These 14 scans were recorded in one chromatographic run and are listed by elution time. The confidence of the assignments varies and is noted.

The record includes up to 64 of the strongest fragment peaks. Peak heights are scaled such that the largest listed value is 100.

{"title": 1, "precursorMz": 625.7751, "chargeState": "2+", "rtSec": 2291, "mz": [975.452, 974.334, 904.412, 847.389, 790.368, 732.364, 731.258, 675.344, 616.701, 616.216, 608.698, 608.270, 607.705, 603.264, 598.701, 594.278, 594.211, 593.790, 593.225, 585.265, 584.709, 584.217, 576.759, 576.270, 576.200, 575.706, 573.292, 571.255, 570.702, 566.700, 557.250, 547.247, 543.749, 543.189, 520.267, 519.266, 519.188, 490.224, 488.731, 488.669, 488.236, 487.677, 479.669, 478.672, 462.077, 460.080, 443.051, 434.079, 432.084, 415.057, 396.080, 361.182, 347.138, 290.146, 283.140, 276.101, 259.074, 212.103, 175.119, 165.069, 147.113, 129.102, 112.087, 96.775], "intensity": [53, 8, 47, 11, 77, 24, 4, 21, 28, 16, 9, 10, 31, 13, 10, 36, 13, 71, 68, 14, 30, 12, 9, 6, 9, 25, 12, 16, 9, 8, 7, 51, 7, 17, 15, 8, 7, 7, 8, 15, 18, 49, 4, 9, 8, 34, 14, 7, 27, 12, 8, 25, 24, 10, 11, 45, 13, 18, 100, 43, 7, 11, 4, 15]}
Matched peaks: {"175.119": "y1", "290.146": "y2", "361.182": "y3", "490.224": "y4", "547.247": "y5", "732.364": "y6", "847.389": "y7", "904.412": "y8", "975.452": "y9", "276.101": "b2", "347.138": "b3", "519.188": "b5", "543.749": "y10-NH3++", "212.103": "b2-CH4SO", "259.074": "b2-NH3", "283.140": "b3-CH4SO", "112.087": "R-NH3 immonium"}
Sequence: M[Oxidation]QAGDK[Carbamidomethyl]GEADR [60%]; else M[Oxidation]QAGD[Carbamidomethyl]KGEADR [10%]
The peaks do not settle the modification site.

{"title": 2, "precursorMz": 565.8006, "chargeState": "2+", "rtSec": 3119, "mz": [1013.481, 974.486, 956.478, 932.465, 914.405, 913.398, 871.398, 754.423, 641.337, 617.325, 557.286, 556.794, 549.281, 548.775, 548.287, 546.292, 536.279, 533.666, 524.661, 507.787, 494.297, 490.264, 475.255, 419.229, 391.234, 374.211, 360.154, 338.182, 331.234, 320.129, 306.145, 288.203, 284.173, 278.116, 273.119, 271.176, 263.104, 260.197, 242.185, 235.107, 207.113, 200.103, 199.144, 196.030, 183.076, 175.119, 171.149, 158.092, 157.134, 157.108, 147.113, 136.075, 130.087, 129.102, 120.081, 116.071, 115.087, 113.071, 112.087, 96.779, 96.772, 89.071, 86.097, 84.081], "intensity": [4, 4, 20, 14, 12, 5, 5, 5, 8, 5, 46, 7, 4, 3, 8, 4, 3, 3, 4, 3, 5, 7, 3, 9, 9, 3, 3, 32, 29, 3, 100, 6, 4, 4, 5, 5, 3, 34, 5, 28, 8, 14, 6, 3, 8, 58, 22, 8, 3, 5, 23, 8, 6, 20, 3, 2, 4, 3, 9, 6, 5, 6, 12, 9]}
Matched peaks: {"175.119": "y1", "490.264": "y4", "974.486": "y8", "641.337": "b5", "754.423": "b6", "956.478": "b8", "157.108": "y1-H2O", "158.092": "y1-NH3", "273.119": "y2-NH3", "360.154": "y3-NH3", "556.794": "prec-H2O++", "557.286": "prec-NH3++", "86.097": "L/I immonium", "112.087": "R-NH3 immonium"}
Sequence: RLNQELSDR [95%]
Formula: C45H79N17O17

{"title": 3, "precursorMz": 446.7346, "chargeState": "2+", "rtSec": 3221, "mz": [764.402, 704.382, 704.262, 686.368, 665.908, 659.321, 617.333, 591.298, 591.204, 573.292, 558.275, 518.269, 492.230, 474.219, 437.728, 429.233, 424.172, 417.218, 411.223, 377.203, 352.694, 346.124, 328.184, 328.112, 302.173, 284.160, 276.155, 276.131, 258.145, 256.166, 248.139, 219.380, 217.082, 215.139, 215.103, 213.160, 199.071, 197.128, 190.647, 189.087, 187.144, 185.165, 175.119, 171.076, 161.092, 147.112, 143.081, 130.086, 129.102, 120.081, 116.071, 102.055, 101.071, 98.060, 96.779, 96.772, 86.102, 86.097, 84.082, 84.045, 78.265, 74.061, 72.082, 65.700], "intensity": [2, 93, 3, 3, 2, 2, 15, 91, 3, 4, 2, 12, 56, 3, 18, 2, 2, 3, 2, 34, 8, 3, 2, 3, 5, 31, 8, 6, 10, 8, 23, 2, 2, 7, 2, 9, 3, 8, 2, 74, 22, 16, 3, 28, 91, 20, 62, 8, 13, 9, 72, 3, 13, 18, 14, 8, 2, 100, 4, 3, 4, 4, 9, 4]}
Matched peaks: {"147.112": "y1", "276.155": "y2", "377.203": "y3", "492.230": "y4", "591.298": "y5", "704.382": "y6", "352.694": "y6++", "189.087": "b2", "302.173": "b3", "129.102": "y1-H2O", "130.086": "y1-NH3", "258.145": "y2-H2O", "474.219": "y4-H2O", "573.292": "y5-H2O", "686.368": "y6-H2O", "171.076": "b2-H2O", "284.160": "b3-H2O", "161.092": "a2", "437.728": "prec-H2O++", "185.165": "int(LV-CO)", "187.144": "int(TL-CO)", "197.128": "int(TL-H2O)", "199.071": "int(DT-H2O)", "213.160": "int(LV)", "215.103": "int(VD)", "215.139": "int(TL)", "217.082": "int(DT)", "328.112": "int(DTE-H2O)", "328.184": "int(LVD)", "346.124": "int(DTE)", "429.233": "int(TLVD)", "72.082": "V immonium", "74.061": "T immonium", "84.045": "E-H2O immonium", "84.082": "K-NH3 immonium", "86.097": "L/I immonium", "102.055": "E immonium"}
Sequence: STLVDTEK [99%]
Formula: C37H65N9O16

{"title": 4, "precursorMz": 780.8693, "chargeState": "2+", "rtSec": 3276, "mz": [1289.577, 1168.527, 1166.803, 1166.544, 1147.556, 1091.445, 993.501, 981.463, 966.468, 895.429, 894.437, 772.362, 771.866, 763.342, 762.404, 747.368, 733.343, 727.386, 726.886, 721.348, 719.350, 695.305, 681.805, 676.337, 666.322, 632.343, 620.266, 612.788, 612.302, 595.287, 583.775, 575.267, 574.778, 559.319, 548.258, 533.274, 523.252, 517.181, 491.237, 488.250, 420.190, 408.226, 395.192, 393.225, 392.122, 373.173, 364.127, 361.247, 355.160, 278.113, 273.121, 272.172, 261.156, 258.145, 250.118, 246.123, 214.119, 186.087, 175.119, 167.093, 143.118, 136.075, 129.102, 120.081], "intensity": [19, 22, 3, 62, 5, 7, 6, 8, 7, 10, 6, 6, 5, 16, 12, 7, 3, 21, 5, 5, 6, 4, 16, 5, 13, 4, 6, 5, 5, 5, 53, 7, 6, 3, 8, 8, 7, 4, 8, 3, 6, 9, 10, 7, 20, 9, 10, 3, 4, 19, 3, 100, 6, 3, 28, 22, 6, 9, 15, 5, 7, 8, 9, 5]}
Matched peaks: {"175.119": "y1", "272.172": "y2", "895.429": "y9", "966.468": "y10", "1168.527": "y12", "681.805": "y13++", "393.225": "b3", "595.287": "b5", "666.322": "b6", "1289.577": "b13", "771.866": "prec-H2O++", "772.362": "prec-NH3++", "355.160": "int(APGE)"}
Sequence: VVH[Carbamidomethyl]SDAPGEGAPDPR [40%]

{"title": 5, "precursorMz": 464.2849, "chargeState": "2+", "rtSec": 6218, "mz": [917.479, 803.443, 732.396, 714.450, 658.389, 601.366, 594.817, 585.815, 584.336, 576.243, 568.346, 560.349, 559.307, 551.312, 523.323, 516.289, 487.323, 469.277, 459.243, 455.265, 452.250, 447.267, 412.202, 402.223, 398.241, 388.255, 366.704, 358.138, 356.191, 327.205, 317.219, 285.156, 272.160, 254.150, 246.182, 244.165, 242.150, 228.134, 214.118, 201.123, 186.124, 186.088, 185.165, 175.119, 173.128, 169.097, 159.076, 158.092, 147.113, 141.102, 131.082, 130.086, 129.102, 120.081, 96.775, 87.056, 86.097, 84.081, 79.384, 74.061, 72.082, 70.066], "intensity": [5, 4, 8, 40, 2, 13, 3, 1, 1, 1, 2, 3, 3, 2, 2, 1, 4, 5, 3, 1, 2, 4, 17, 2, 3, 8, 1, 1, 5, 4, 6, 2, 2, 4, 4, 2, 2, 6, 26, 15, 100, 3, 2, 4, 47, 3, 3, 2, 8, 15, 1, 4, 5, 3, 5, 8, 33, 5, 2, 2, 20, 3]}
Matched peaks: {"147.113": "y1", "246.182": "y2", "317.219": "y3", "388.255": "y4", "487.323": "y5", "244.165": "y5++", "601.366": "y6", "714.450": "y7", "214.118": "b2", "327.205": "b3", "129.102": "y1-H2O", "130.086": "y1-NH3", "584.336": "y6-NH3", "87.056": "a1", "186.124": "a2", "228.134": "int(LN)", "242.150": "int(VAA)", "285.156": "int(NVA)", "356.191": "int(NVAA)", "398.241": "int(LNVA)", "72.082": "V immonium", "84.081": "K-NH3 immonium", "86.097": "L/I immonium"}
Sequence: [Carbamidomethyl]-GVLNVAAVK [70%]

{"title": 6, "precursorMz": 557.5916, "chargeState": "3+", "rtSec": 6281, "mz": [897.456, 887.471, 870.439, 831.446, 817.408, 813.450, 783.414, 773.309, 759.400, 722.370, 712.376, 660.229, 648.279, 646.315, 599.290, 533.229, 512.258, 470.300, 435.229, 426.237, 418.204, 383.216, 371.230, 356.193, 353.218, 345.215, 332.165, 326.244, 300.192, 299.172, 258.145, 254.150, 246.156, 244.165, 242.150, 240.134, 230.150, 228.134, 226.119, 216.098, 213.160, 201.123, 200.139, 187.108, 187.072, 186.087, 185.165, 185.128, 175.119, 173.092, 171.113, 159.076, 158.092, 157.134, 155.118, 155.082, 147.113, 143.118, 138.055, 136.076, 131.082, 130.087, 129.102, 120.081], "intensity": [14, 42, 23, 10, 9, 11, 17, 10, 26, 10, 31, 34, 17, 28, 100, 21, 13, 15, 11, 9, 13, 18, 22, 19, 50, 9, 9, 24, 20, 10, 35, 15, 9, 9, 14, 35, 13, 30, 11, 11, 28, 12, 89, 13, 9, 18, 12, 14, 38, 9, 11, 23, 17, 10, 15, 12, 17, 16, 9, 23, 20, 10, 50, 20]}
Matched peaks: {"175.119": "y1", "246.156": "y2", "383.216": "y3", "512.258": "y4", "599.290": "y5", "712.376": "y6", "783.414": "y7", "897.456": "y8", "660.229": "b6", "773.309": "b7", "158.092": "y1-NH3", "299.172": "int(INA)"}
Sequence: C[Carbamidomethyl]PTDADINAISEHAR at M+1 [99%]
Formula: C67H108N22O26S

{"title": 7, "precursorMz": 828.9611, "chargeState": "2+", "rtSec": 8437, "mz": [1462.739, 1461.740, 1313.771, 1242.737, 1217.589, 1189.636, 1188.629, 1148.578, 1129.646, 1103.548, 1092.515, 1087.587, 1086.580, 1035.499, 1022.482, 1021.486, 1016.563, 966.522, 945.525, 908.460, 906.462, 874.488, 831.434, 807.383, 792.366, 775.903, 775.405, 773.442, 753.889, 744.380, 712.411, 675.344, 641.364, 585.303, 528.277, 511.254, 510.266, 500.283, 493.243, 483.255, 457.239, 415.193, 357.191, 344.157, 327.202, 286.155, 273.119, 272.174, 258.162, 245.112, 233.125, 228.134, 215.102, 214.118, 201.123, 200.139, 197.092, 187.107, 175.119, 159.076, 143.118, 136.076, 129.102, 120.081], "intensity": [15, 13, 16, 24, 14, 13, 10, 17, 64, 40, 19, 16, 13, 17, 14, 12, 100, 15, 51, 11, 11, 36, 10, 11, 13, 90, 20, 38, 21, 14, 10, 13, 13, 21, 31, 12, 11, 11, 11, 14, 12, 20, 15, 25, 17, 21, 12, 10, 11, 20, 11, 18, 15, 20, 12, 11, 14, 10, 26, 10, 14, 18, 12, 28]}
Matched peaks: {"773.442": "y7", "874.488": "y8", "945.525": "y9", "1016.563": "y10", "1129.646": "y11", "1242.737": "y12", "1313.771": "y13", "159.076": "b2", "344.157": "b4", "415.193": "b5", "528.277": "b6", "641.364": "b7", "129.102": "y1-H2O", "510.266": "b6-H2O", "511.254": "b6-NH3", "500.283": "a6", "273.119": "int(SGQ)"}
Sequence: ASGQALIAATPVTDTIK [99%]
Formula: C72H125N19O25

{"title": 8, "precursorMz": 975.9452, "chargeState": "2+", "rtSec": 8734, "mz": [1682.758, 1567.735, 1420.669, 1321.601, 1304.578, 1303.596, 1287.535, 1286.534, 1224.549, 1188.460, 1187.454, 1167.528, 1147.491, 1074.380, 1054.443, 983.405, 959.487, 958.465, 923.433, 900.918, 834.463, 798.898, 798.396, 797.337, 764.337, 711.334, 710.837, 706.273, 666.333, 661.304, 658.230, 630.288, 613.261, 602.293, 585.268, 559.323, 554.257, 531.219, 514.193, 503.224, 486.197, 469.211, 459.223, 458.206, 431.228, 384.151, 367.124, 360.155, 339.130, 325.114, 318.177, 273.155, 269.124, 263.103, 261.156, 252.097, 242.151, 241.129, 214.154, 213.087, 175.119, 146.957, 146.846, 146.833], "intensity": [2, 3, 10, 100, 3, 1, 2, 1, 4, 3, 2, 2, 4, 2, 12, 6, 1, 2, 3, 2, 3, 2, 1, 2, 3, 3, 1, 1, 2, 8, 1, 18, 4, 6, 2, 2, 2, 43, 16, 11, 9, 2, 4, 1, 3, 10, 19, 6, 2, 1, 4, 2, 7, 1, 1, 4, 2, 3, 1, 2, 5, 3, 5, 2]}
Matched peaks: {"175.119": "y1", "554.257": "y4", "797.337": "y6", "983.405": "y8", "1054.443": "y9", "1167.528": "y10", "1224.549": "y11", "1321.601": "y12", "661.304": "y12++", "1420.669": "y13", "710.837": "y13++", "1567.735": "y14", "1682.758": "y15", "269.124": "b2", "384.151": "b3", "531.219": "b4", "630.288": "b5", "1303.596": "y12-H2O", "1304.578": "y12-NH3", "252.097": "b2-NH3", "367.124": "b3-NH3", "514.193": "b4-NH3", "613.261": "b5-NH3", "241.129": "a2", "503.224": "a4", "602.293": "a5", "213.087": "int(PD)", "242.151": "int(GIA)", "263.103": "int(DF)", "360.155": "int(PDF)", "459.223": "int(PDFV)"}
Sequence: [Carbamidomethyl]-NPDFVPGIAGENETYDR [45%]

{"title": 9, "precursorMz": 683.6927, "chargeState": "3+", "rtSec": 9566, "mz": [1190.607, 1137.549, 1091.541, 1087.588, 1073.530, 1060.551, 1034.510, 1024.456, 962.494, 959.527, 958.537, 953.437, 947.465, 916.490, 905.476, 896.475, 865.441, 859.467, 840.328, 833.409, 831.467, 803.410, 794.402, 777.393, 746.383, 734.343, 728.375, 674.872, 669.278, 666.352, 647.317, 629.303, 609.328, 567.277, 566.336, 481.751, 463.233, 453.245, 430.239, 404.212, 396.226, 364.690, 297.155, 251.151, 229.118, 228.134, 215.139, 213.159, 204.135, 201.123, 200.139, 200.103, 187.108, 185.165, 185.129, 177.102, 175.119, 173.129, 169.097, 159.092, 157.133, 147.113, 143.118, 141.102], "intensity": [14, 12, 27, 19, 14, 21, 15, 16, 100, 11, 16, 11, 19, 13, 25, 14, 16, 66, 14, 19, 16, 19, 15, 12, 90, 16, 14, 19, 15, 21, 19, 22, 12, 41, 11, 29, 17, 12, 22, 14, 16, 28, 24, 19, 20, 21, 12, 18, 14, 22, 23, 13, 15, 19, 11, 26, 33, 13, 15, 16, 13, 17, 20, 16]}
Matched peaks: {"204.135": "y1", "404.212": "y3", "567.277": "y4", "666.352": "y5", "794.402": "y6", "865.441": "y7", "962.494": "y8", "481.751": "y8++", "1091.541": "y9", "1190.607": "y10", "251.151": "b2", "463.233": "b4", "647.317": "b6", "746.383": "b7", "859.467": "b8", "430.239": "b8++", "958.537": "b9", "1087.588": "b10", "187.108": "y1-NH3", "1073.530": "y9-H2O", "629.303": "b6-H2O", "728.375": "b7-H2O", "364.690": "b7-H2O++", "141.102": "int(PA-CO)", "169.097": "int(PA)", "185.165": "int(VL-CO)", "200.103": "int(AQ)", "200.139": "int(QV-CO)", "201.123": "int(VE-CO)", "213.159": "int(VL)", "228.134": "int(QV)", "229.118": "int(VE)", "297.155": "int(PAQ)", "396.226": "int(PAQV)", "609.328": "int(PDPSVL)"}
Sequence: HLPDPSVLVEPAQVYAEK[Carbamidomethyl] [55%]; else HLPDPSVLVEPAQVYAE[Carbamidomethyl]K [20%]
The peaks do not settle the modification site.

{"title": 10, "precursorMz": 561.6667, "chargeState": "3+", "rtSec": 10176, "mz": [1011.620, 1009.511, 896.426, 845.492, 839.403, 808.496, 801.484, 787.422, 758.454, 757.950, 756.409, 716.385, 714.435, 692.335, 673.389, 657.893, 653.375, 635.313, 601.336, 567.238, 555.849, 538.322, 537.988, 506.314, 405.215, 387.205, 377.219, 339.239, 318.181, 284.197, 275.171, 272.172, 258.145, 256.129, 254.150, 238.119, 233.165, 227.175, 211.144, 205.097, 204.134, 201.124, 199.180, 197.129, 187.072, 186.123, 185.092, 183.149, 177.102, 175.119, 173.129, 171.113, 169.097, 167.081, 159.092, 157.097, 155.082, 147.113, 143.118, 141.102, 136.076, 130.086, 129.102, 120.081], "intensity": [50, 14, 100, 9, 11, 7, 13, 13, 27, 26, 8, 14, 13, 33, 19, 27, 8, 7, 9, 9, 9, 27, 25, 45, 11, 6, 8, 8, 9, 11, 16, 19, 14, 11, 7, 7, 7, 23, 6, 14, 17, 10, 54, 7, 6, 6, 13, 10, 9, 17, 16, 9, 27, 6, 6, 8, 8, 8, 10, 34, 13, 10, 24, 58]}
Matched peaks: {"147.113": "y1", "673.389": "y6", "801.484": "y7", "1011.620": "y9", "506.314": "y9++", "555.849": "y10++", "657.893": "y12++", "714.435": "y13++", "757.950": "y14++", "537.988": "y15+++", "169.097": "b2", "256.129": "b3", "129.102": "y1-H2O", "130.086": "y1-NH3", "201.124": "y2-NH3", "238.119": "b3-H2O", "141.102": "a2", "258.145": "int(SLG)", "318.181": "int(LGF)", "339.239": "int(PLK)", "405.215": "int(SLGF)", "601.336": "int(PSLGFV)", "120.081": "F immonium", "538.322": "y15+++ 13C", "758.454": "y14++ 13C"}
Sequence: APSLGFVPLKGD[Carbamidomethyl]ILAK [25%]; else APSLGFVPLKGDILAK[Carbamidomethyl] [25%]
The peaks do not settle the modification site.

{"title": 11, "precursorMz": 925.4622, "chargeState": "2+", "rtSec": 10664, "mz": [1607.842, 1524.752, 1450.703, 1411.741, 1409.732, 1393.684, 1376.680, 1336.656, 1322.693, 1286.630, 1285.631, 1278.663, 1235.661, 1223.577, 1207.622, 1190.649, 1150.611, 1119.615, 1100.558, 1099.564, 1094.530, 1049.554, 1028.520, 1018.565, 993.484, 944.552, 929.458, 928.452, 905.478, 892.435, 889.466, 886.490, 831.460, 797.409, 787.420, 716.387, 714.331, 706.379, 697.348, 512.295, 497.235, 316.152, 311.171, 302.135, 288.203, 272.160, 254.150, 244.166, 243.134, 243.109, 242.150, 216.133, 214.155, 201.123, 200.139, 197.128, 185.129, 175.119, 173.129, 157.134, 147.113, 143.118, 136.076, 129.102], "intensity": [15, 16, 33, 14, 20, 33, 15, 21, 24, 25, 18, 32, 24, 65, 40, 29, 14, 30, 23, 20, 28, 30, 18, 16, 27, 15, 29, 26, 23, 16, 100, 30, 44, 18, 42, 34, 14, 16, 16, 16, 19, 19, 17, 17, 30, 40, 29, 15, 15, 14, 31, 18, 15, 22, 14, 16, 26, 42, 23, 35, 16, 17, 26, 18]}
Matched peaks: {"175.119": "y1", "892.435": "y8", "993.484": "y9", "1094.530": "y10", "1223.577": "y11", "1336.656": "y12", "1450.703": "y13", "272.160": "b3", "254.150": "b3-H2O", "497.235": "b5-NH3", "244.166": "a3", "316.152": "int(SEV)"}
Sequence: SAIQNIETTSSEVLS[Formyl]SR [20%]; else SAIQNIETTSSEVLSS[Formyl]R [20%]; else SAIQNIETTSS[Formyl]EVLSSR [20%]; else SAIQNIETTS[Formyl]SEVLSSR [20%]
The peaks do not settle the modification site.

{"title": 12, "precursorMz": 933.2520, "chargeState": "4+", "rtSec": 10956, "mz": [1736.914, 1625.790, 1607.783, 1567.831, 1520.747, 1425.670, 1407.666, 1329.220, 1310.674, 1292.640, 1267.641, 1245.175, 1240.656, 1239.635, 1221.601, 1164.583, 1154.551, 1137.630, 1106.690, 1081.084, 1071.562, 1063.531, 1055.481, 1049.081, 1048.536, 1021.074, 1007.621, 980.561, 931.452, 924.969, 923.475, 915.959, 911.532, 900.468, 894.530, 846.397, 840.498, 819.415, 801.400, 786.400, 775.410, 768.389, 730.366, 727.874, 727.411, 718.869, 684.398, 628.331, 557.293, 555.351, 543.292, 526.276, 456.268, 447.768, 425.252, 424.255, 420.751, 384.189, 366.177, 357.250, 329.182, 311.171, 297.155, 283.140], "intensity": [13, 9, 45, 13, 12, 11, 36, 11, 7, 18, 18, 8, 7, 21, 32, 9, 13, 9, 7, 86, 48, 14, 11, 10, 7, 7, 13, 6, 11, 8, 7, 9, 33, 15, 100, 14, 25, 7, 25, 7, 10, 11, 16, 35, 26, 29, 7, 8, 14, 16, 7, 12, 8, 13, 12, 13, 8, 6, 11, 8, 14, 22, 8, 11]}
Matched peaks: {"357.250": "y3", "555.351": "y5", "684.398": "y6", "894.530": "y8", "447.768": "y8++", "1007.621": "y9", "1106.690": "y10", "1736.914": "y16", "1081.084": "y20++", "1137.630": "y21++", "1245.175": "y23++", "1329.220": "y25++", "543.292": "b5", "727.411": "b7", "840.498": "b8", "420.751": "b8++", "911.532": "b9", "456.268": "b9++", "1071.562": "b10", "727.874": "b14++", "1567.831": "b15", "1049.081": "y20-CH4SO++", "718.869": "b14-H2O++", "775.410": "b15-H2O++", "283.140": "int(PAN)", "297.155": "int(PAQ)", "311.171": "int(NTL-H2O)", "329.182": "int(NTL)", "384.189": "int(PANT)", "425.252": "int(PAQK)"}
Sequence: RTGLDALIAC[Carbamidomethyl]PANTLPAQKPEAEGM[Oxidation]VIPIEPTPLK at M+2 [85%]
Formula: C164H275N43O51S2

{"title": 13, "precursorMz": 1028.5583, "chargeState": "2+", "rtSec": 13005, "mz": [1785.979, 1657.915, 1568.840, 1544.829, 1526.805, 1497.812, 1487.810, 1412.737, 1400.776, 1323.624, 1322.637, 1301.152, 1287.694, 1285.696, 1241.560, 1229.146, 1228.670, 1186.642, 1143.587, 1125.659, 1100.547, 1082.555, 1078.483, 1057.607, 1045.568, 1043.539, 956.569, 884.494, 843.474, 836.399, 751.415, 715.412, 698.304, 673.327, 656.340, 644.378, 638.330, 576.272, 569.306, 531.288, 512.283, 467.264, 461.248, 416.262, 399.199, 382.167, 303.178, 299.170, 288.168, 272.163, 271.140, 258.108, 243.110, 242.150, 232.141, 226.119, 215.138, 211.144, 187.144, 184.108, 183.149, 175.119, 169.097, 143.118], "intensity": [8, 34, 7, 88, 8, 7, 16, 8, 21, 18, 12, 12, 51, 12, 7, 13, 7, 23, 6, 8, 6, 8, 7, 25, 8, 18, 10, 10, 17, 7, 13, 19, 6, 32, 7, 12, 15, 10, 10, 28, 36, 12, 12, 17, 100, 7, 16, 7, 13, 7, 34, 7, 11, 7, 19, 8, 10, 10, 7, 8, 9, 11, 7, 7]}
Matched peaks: {"175.119": "y1", "232.141": "y2", "303.178": "y3", "416.262": "y4", "531.288": "y5", "644.378": "y6", "715.412": "y7", "843.474": "y8", "1057.607": "y10", "1186.642": "y11", "1287.694": "y12", "1400.776": "y13", "1487.810": "y14", "1544.829": "y15", "1657.915": "y16", "1785.979": "y17", "271.140": "b2", "399.199": "b3", "512.283": "b4", "569.306": "b5", "656.340": "b6", "1412.737": "b13", "1526.805": "y15-H2O", "884.494": "y17-H2O++", "638.330": "b6-H2O", "751.415": "b7-H2O", "1082.555": "b10-H2O", "187.144": "int(LT-CO)", "215.138": "int(LT)", "242.150": "int(QI)", "243.110": "int(NQ)", "299.170": "int(QIG)"}
Sequence: [Carbamidomethyl]-VNQIGSLTETLQAIDLAGR [70%]

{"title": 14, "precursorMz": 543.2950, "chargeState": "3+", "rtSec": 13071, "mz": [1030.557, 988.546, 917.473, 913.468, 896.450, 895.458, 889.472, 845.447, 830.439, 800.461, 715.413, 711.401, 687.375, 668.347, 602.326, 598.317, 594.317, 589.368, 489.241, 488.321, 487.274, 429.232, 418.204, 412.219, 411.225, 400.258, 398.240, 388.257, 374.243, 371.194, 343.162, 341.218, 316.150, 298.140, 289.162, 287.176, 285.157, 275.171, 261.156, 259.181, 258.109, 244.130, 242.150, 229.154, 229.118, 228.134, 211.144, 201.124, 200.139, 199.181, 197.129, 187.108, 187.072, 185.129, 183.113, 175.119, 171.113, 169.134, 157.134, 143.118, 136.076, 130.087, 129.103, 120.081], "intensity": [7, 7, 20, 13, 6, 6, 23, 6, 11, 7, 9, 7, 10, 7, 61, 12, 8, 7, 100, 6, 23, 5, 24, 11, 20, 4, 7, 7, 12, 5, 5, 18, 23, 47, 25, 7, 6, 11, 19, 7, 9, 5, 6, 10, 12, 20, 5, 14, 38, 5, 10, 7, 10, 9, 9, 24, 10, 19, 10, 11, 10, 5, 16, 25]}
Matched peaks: {"175.119": "y1", "289.162": "y2", "418.204": "y3", "489.241": "y4", "602.326": "y5", "715.413": "y6", "830.439": "y7", "917.473": "y8", "1030.557": "y9", "228.134": "b2", "341.218": "b3", "598.317": "b6", "711.401": "b7", "913.468": "b9", "895.458": "b9-H2O", "200.139": "a2", "157.134": "int(LA-CO)", "183.113": "int(LS-H2O)", "185.129": "int(LA)", "187.072": "int(GE)", "201.124": "int(LS)", "229.118": "int(DL)", "242.150": "int(LAG)", "258.109": "int(AGE)", "298.140": "int(LSD-H2O)", "316.150": "int(LSD)", "371.194": "int(LAGE)", "429.232": "int(LSDL)"}
Sequence: NLLAGELSDLLAENR [99%]
Formula: C69H118N20O25

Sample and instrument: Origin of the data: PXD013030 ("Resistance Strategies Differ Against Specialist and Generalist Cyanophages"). The sample: organism: Synechococcus; treatment: cyanophage infection. The proteins underwent trypsin digestion. The measurements used Q Exactive as the mass spectrometer and HCD for fragmentation.